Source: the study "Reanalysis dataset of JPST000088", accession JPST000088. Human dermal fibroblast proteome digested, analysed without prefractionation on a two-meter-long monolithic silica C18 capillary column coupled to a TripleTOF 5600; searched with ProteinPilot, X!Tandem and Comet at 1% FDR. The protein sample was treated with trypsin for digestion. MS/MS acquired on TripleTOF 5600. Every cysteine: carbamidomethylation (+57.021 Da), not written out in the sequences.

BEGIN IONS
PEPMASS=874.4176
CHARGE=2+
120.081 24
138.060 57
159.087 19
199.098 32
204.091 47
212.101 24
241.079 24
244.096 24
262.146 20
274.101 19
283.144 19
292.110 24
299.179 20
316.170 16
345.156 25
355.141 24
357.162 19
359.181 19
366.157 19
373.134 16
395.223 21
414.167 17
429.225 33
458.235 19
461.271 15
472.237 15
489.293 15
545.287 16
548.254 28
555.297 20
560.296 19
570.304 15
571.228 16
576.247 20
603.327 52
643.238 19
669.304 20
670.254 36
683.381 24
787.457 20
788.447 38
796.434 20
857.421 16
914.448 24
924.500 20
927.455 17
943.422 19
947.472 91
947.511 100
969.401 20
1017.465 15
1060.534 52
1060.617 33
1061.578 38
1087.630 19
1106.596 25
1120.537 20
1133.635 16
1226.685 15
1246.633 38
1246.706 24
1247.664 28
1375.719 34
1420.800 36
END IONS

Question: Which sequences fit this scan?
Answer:
* ENEEWICAINNISR, probability 99%

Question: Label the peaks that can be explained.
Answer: 947.472 is y8, 603.327 is y5, 1246.633 is y10, 670.254 is b5-18, 244.096 is b2, 262.146 is y2, 787.457 is y7, 373.134 is b3

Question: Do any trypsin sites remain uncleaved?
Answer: No site was missed.

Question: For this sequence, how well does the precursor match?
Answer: The calculated m/z comes out at 874.4070, for an error of +12.1 ppm.

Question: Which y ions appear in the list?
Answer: y2, y5, y7, y8 and y10.